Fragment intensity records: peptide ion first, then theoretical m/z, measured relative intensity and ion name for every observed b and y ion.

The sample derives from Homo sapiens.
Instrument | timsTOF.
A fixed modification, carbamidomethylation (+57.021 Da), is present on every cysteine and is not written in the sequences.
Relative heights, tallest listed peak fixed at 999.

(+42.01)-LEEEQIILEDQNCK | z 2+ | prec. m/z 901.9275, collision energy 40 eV
```text
285.145  482 <b2>
307.143  329 <y2>
414.187  431 <b3>
421.186  204 <y3>
543.230  301 <b4>
549.245  261 <y4>
664.272  766 <y5>
671.288  562 <b5>
784.372  999 <b6>
793.315  517 <y6>
897.456  772 <b7>
906.399  743 <y7>
1010.540  397 <b8>
1019.483  891 <y8>
1132.567  403 <y9>
1139.583  437 <b9>
1260.625  284 <y10>
1389.668  250 <y11>
1518.710  500 <y12>
```

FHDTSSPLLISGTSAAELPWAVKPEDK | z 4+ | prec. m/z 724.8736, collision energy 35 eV
```text
386.667  922 <b7++>
400.162  292 <b3>
443.209  378 <b8++>
488.235  400 <y4>
499.751  441 <b9++>
501.209  225 <b4>
535.287  175 <y9++>
556.293  500 <b10++>
588.241  158 <b5>
591.830  459 <y10++>
599.809  661 <b11++>
616.330  266 <y5>
656.351  414 <y11++>
675.273  481 <b6>
678.843  562 <b13++>
691.869  544 <y12++>
715.398  360 <y6>
727.388  617 <y13++>
770.904  999 <y14++>
772.326  248 <b7>
786.436  342 <y7>
821.428  468 <y15++>
849.938  378 <y16++>
885.410  661 <b8>
893.455  954 <y17++>
949.997  531 <y18++>
998.494  378 <b9>
1069.568  558 <y9>
1111.578  158 <b10>
1111.607  320 <y21++>
1182.652  459 <y10>
1255.632  234 <b12>
1311.694  292 <y11>
1382.731  171 <y12>
```

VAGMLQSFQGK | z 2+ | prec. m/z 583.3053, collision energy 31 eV
```text
204.134  407 <y2>
228.134  346 <b3>
332.193  328 <y3>
359.175  346 <b4>
479.261  179 <y4>
566.293  863 <y5>
600.317  136 <b6>
687.349  236 <b7>
694.352  999 <y6>
807.436  371 <y7>
834.418  146 <b8>
938.476  200 <y8>
995.498  559 <y9>
1066.535  387 <y10>
```

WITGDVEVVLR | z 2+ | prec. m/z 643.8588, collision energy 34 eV
```text
288.203  207 <y2>
300.171  275 <b2>
387.271  93 <y3>
401.218  280 <b3>
458.240  184 <b4>
486.340  257 <y4>
573.267  151 <b5>
615.382  487 <y5>
672.335  103 <b6>
714.451  108 <y6>
801.378  124 <b7>
829.478  522 <y7>
886.499  353 <y8>
987.547  999 <y9>
1100.631  237 <y10>
1112.599  83 <b10>
```

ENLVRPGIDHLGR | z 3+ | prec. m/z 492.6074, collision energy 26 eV
```text
241.645  295 <y4++>
244.093  488 <b2>
299.159  670 <y5++>
345.224  812 <y3>
357.177  363 <b3>
384.212  948 <y7++>
432.738  653 <y8++>
482.283  199 <y4>
510.789  999 <y9++>
560.323  420 <y10++>
597.310  295 <y5>
612.346  340 <b5>
616.865  659 <y11++>
673.886  931 <y12++>
710.394  426 <y6>
767.416  272 <y7>
864.469  307 <y8>
879.505  233 <b8>
994.532  340 <b9>
1131.591  193 <b10>
```

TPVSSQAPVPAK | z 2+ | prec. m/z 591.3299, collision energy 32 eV
```text
298.176  339 <b3>
315.203  502 <y3>
385.208  272 <b4>
414.271  327 <y4>
472.240  430 <b5>
511.324  321 <y5>
582.361  696 <y6>
600.299  454 <b6>
671.336  321 <b7>
710.420  194 <y7>
768.389  345 <b8>
797.452  557 <y8>
867.457  672 <b9>
884.484  999 <y9>
983.552  648 <y10>
```

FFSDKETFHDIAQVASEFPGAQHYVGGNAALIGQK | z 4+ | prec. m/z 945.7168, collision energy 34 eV
```text
295.144  645 <b2>
332.193  536 <y3>
558.361  200 <y5>
627.775  590 <b10++>
814.478  236 <y8>
833.399  400 <b14++>
840.944  718 <y17++>
868.918  826 <b15++>
912.434  854 <b16++>
914.479  999 <y18++>
976.955  672 <b17++>
1022.516  645 <y20++>
1027.589  400 <y11>
1050.489  790 <b18++>
1058.035  763 <y21++>
1107.569  363 <y22++>
1171.598  354 <y23++>
1190.653  627 <y12>
1207.117  500 <y24++>
```

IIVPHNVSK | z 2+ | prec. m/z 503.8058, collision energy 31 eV
```text
227.175  403 <b2>
326.244  333 <b3>
447.256  513 <y4>
584.315  549 <y5>
674.398  333 <b6>
681.368  999 <y6>
780.436  649 <y7>
860.499  133 <b8>
893.520  313 <y8>
```

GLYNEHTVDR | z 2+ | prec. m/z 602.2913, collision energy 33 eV
```text
334.176  265 <b3>
389.214  187 <y3>
490.262  999 <y4>
577.262  261 <b5>
627.321  581 <y5>
714.321  300 <b6>
756.363  500 <y6>
870.406  129 <y7>
1029.464  203 <b9>
1033.470  187 <y8>
```

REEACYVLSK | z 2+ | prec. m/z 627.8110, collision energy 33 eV
```text
234.145  999 <y2>
347.229  513 <y3>
446.297  495 <y4>
486.231  645 <b4>
646.261  575 <b5>
809.325  601 <b6>
908.393  760 <b7>
969.471  327 <y8>
1021.477  822 <b8>
1108.509  274 <b9>
```

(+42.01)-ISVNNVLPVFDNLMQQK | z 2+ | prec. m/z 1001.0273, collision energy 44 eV
```text
243.134  101 <b2>
275.171  23 <y2>
342.202  62 <b3>
403.230  34 <y3>
456.245  151 <b4>
534.270  107 <y4>
570.288  315 <b5>
647.354  49 <y5>
669.357  999 <b6>
761.397  60 <y6>
782.441  360 <b7>
876.424  40 <y7>
879.493  38 <b8>
978.562  36 <b9>
1023.493  113 <y8>
1122.561  39 <y9>
1125.630  26 <b10>
1219.614  377 <y10>
1332.698  157 <y11>
1431.766  38 <y12>
1467.784  62 <b13>
1545.809  41 <y13>
1659.852  29 <y14>
```

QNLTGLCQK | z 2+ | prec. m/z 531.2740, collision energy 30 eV
```text
243.109  67 <b2>
275.171  65 <y2>
356.193  180 <b3>
435.202  126 <y3>
514.262  226 <b5>
548.286  91 <y4>
605.308  999 <y5>
627.346  195 <b6>
706.355  247 <y6>
787.377  142 <b7>
819.439  131 <y7>
915.435  58 <b8>
933.482  114 <y8>
```

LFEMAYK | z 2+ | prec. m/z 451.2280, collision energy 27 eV
```text
261.160  56 <b2>
310.176  133 <y2>
381.213  141 <y3>
390.202  34 <b3>
512.254  162 <y4>
641.296  999 <y5>
755.343  28 <b6>
788.365  756 <y6>
```